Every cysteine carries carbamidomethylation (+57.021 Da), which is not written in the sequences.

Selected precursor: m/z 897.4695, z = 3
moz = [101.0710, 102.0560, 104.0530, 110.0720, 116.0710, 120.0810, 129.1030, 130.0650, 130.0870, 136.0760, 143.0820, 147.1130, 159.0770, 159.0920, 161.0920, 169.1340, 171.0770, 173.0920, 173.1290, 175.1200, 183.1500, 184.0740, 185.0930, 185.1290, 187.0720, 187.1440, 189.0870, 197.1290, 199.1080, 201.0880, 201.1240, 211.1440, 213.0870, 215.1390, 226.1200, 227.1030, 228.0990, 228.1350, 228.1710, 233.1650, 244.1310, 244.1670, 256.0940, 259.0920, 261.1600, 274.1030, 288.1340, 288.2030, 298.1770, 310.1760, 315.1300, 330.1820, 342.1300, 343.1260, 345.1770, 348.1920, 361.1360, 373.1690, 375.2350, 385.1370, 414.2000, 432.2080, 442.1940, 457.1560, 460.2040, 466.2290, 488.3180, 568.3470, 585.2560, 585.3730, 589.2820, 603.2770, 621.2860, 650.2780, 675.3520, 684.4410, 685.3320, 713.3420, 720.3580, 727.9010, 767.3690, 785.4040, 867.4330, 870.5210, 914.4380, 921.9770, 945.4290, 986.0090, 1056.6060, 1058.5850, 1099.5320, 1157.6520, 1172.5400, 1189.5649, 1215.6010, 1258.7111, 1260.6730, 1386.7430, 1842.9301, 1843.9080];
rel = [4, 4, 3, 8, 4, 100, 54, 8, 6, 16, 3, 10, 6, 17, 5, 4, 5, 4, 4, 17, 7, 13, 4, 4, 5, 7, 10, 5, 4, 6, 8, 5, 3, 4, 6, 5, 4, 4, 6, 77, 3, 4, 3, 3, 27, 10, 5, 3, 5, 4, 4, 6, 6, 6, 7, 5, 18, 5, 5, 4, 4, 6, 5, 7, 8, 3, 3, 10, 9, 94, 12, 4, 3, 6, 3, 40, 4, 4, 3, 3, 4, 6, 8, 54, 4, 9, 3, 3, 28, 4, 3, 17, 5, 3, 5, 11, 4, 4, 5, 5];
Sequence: FLSTGDVKPEDDKTTWWVPLSLR
Probability correct: 0.99
Mods: none; Theoretical neutral mass: 2689.3752 Da; Precursor error: +4.3 ppm; Matched intensity: 71%; Bonds covered: 16 of 22; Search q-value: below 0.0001; Species: Neurospora crassa
Ion assignments: Imm-E 102.0560; Imm-F 120.0810; internal TG 159.0770; Imm-W 159.0920; internal ST-CO 161.0920; internal VP-CO 169.1340; internal ST-H2O 171.0770; internal LS-CO 173.1290; y1 175.1200; internal PL-CO 183.1500; internal ST 189.0870; internal VP 197.1290; internal PE-CO 199.1080; internal LS 201.1240; internal PL 211.1440; internal PE 227.1030; internal VK 228.1710; a2 233.1650; internal DK 244.1310; internal TGD-H2O 256.0940; b2 261.1600; internal TGD 274.1030; internal TW 288.1340; y2 288.2030; internal PLS 298.1770; b3-H2O 330.1820; internal PED 342.1300; internal DKT 345.1770; b3 348.1920; internal STGD 361.1360; internal WW 373.1690; y3 375.2350; internal PEDD 457.1560; internal DDKT 460.2040; y4 488.3180; y5-NH3 568.3470; internal PEDDK 585.2560; y5 585.3730; b6-H2O 603.2770; b6 621.2860; y6 684.4410; b7 720.3580; b14++ 767.3690; y7 870.5210; y15++ 921.9770; y16++ 986.0090; y8 1056.6060; y9 1157.6520; b11-NH3 1172.5400; b11 1189.5649; y21++ 1215.6010; y10 1258.7111; y15 1842.9301

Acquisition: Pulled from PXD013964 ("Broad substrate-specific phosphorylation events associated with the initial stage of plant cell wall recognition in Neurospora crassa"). organism=Neurospora crassa. Sample conditions: strain: FGSC 2489; genotype: wild type; medium: Vogel's salts, pre-grown on 2% sucrose; treatment: D-galacturonic acid + L-rhamnose; dose: 1 mM each; time: 2 minute. The proteins were cleaved with trypsin. The instrument was Q Exactive.